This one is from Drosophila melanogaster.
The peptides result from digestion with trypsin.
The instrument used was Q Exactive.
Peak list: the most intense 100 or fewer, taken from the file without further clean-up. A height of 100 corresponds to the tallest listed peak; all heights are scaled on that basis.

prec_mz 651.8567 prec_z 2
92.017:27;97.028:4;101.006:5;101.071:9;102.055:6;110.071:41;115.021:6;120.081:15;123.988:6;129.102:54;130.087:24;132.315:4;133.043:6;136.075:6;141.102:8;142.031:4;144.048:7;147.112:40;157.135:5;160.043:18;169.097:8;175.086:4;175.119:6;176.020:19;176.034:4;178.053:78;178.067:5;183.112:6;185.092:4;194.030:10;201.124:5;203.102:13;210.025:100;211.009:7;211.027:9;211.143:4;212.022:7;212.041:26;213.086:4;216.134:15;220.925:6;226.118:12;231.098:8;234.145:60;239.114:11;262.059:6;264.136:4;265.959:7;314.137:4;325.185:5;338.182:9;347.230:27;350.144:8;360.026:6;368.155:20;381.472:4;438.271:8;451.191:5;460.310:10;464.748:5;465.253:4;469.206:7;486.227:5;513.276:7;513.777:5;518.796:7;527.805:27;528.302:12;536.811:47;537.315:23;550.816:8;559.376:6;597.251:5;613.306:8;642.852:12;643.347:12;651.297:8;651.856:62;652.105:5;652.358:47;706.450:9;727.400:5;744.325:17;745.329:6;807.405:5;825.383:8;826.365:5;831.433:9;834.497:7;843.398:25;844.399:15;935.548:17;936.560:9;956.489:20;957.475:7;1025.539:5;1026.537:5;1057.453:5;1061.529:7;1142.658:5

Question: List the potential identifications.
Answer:
* TEHTQFVILSK (confidence 99%)

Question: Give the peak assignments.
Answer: 101.07 -> Q immonium, 102.06 -> E immonium, 110.07 -> H immonium, 120.08 -> F immonium, 129.10 -> y1-H2O, 130.09 -> y1-NH3, 147.11 -> y1, 183.11 -> internal-LS-H2O, 201.12 -> internal-LS, 203.10 -> a2, 213.09 -> b2-H2O, 216.13 -> y2-H2O, 231.10 -> b2, 234.15 -> y2, 239.11 -> internal-HT, 347.23 -> y3, 350.14 -> b3-H2O, 368.16 -> b3, 451.19 -> b4-H2O, 460.31 -> y4, 469.21 -> b4, 527.81 -> y9-H2O^2+, 528.30 -> y9-H2O^2+ 13C, 536.81 -> y9^2+, 537.32 -> y9^2+ 13C, 559.38 -> y5, 597.25 -> b5, 642.85 -> parent-H2O^2+, 643.35 -> parent-H2O^2+ 13C, 651.86 -> parent^2+, 652.36 -> parent^2+ 13C, 706.45 -> y6, 744.33 -> b6, 745.33 -> b6 13C, 825.38 -> b7-H2O, 826.37 -> b7-NH3, 834.50 -> y7, 843.40 -> b7, 844.40 -> b7 13C, 935.55 -> y8, 936.56 -> y8 13C, 956.49 -> b8

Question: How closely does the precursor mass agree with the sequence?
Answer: Theoretical m/z = 651.8563, thus error = +0.7 ppm.

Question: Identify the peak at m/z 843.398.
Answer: m/z 843.398 represents b7, namely the first 7 residues (TEHTQFV), charge 1+.